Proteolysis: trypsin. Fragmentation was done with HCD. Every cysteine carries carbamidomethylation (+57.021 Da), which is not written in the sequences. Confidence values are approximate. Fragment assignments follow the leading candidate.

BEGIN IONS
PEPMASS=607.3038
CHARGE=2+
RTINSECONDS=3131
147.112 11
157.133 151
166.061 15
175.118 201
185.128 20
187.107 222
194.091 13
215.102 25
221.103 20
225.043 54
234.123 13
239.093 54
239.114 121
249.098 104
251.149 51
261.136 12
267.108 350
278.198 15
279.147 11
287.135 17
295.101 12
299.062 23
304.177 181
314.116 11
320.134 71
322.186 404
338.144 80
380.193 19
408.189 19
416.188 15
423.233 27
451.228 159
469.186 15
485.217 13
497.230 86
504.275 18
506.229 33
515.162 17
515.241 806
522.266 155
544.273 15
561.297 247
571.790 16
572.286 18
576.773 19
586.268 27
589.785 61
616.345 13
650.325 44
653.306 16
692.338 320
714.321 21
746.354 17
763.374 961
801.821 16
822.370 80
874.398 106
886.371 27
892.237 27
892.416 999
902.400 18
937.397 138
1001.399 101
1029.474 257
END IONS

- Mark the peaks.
  892.416 y8; 763.374 y7; 515.241 y9^2+; 322.186 b3; 267.108 HE internal; 692.338 y6; 1029.474 y9; 561.297 y5; 175.118 y1; 304.177 b3-H2O; 451.228 b4; 522.266 b5; 157.133 a2; 239.114 HE-CO internal; 874.398 y8-H2O; 249.098 HE-H2O internal; 338.144 HEA internal; 320.134 HEA-H2O internal; 251.149 IH internal; 423.233 a4; 185.128 b2; 380.193 IHE internal; 504.275 y4; 746.354 y7-NH3; 287.135 y2-NH3; 653.306 b6; 544.273 y5-NH3; 469.186 HEAM internal

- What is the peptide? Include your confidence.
  AIHEAMGSLER [firm, 99%]
Further peaks fit a co-eluting peptide: DVDGDQTYM[Oxidation]R, 2+, precursor 608.25. Ions: 215.102 b2; 485.217 y3; 586.268 y4; 714.321 y5; 886.371 y7; 1001.399 y8